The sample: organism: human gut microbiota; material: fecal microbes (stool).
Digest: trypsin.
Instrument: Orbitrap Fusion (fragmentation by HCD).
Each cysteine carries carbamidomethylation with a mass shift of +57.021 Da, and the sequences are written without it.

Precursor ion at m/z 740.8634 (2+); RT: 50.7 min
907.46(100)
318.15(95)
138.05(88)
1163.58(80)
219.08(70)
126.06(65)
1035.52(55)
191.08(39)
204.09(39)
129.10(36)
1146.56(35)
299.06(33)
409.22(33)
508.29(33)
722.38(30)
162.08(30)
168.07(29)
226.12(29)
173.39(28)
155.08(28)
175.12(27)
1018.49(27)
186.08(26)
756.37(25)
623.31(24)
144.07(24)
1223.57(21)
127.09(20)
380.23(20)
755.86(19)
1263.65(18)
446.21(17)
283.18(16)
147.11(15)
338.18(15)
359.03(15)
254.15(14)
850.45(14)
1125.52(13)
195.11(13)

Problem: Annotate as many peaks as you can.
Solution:
y1 +R: 175.12
y2 +Y: 338.18
y3 +A: 409.22
y4 +V: 508.29
y5 +D: 623.31
y6 +V: 722.38
y7 +Q: 850.45
y8 +G: 907.46
y9 +Q: 1035.52
y10 +Q: 1163.58
b2 +M(ox)A: 219.08
b3 +V: 318.15
b4 +Q: 446.21
y9-17: 1018.49
y10-17: 1146.56
b2-64: 155.08
b3-64: 254.15
b11-18: 1125.52
a2: 191.08

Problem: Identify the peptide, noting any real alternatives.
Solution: M(ox)AVQQGQVDVAYR
How sure: 0.99

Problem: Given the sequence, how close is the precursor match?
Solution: The error is -1.2 ppm, given a calculated m/z of 740.8643.